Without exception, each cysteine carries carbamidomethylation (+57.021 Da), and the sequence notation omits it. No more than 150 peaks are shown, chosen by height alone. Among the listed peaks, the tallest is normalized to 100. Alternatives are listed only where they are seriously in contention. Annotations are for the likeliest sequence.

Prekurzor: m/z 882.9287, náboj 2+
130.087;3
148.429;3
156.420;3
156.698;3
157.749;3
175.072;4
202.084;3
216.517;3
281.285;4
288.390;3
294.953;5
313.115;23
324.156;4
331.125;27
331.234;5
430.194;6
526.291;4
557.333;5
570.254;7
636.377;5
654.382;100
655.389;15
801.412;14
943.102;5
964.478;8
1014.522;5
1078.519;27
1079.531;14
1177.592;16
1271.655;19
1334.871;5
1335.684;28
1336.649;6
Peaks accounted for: 331.234 y3, 557.333 y5, 654.382 y6, 801.412 y7, 964.478 y8, 1078.519 y9, 1177.592 y10, 331.125 b3, 430.194 b4, 130.087 y1-NH3, 636.377 y6-H2O, 1014.522 y9-CH4SO, 1271.655 y12-CH4SO, 313.115 b3-H2O, 570.254 b6-H2O, 175.072 a2, 324.156 int(PPE), 655.389 y6 13C, 1079.531 y9 13C
Match: DSQVGTVNYM[Oxidation]PPEAIK
Estimated confidence: 0.99
Molecular formula: C76H121N19O27S
Monoisotopic mass: 1763.8400 Da
Matched intensity: 80%
Cleavages seen: 9 of 15
Protein: Dual specificity protein kinase TTK (TTK, P33981)

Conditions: Species sampled: Homo sapiens. Protein cleavage by trypsin. MS/MS fragmentation: HCD.